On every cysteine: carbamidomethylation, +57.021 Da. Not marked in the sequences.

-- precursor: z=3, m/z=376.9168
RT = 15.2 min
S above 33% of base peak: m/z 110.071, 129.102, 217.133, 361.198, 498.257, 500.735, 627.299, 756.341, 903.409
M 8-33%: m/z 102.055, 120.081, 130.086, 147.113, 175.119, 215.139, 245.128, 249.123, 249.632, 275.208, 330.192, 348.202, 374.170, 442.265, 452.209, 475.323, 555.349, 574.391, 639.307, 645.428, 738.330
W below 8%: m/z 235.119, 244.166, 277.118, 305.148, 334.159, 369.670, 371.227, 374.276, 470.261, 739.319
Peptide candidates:
#1 IKEIAVTVKK - 90%
Chemical formula: C52H97N13O14 | Calculated mass: 1127.7278 Da | Matched intensity: 25% | Cleavages seen: 7 of 9 | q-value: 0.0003 | Protein: T-complex protein 1 subunit eta (CCT7, Q99832) | Protein positions: 136-145 | Measured neutral mass: 1127.729 Da | Order taken from the database: I1-E3
Assignments:
- imm E, 102.055
- y(1)-H2O, 129.102
- y(1)-NH3, 130.086
- y(1), 147.113
- y(2), 275.208
- b(3), 371.227
- y(3), 374.276
- y(4), 475.323
- b(5), 555.349
- y(5), 574.391
- y(6), 645.428
Probable co-eluting peptide: KPFEEHWR/3 at m/z 376.86, with y(1) 175.119, y(2) 361.198, y(3) 498.257, y(4) 627.299, y(5) 756.341, y(6) 903.409

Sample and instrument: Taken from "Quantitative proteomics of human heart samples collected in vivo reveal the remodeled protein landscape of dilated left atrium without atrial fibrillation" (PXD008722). Sample source (organism): Homo sapiens. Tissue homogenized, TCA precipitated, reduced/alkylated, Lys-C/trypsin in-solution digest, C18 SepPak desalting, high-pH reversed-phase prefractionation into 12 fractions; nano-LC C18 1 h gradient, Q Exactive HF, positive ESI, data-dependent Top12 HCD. Experimental condition: material: right atrium biopsy; clinical group: mitral valve regurgitation; fraction: 7. Protease used: trypsin. The data were collected using HCD fragmentation.